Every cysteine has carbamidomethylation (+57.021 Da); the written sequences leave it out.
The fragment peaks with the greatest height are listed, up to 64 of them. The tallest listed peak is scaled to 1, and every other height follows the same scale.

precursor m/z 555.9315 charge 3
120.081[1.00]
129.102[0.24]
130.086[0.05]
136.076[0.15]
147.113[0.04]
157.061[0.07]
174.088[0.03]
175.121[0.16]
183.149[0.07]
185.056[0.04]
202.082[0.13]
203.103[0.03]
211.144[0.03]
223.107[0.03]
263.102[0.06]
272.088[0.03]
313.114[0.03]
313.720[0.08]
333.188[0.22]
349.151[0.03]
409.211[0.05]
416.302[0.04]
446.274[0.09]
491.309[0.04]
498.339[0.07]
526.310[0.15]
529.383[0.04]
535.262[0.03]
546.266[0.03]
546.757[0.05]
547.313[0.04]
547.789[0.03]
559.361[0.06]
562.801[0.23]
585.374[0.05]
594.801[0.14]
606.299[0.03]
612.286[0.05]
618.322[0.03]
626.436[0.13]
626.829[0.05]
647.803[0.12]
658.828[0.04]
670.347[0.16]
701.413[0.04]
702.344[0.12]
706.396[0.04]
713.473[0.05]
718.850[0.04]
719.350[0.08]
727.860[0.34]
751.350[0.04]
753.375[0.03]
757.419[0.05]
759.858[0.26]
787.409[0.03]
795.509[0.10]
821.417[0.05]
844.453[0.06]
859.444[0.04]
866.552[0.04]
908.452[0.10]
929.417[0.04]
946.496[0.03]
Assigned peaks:
175.121 → y1
526.310 → y4
594.801 → y9 2+
658.828 → y10 2+
702.344 → y11 2+
759.858 → y12 2+
263.102 → b2
562.801 → y9-CH4SO 2+
626.829 → y10-CH4SO 2+
670.347 → y11-CH4SO 2+
727.860 → y12-CH4SO 2+
751.350 → y12-NH3 2+
120.081 → immonium F
Candidate sequences:
1) FN[+0.9840]SQPM[+15.9949]RFDHTIR | 98%
Chemical formula: C72H108N22O22S | Monoisotopic mass: 1664.7729 Da | Explained intensity: 47% | Protein: Vitellogenin domain-containing protein (apobb.1, A0A8C4GX89) | Position in protein: 1779-1791 | Taxon: Dicentrarchus labrax | Measured neutral mass: 1664.773 Da

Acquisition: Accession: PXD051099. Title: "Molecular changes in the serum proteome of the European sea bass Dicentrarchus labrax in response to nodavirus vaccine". The sample was taken from Dicentrarchus labrax. The study characterises the serum proteome of European sea bass by shotgun proteomics and compares serum from fish vaccinated against red-spotted grouper nervous necrosis nodavirus (RGNNV) with serum from unvaccinated fish. Enzyme: trypsin. Mass spectrometer: Orbitrap Exploris 480.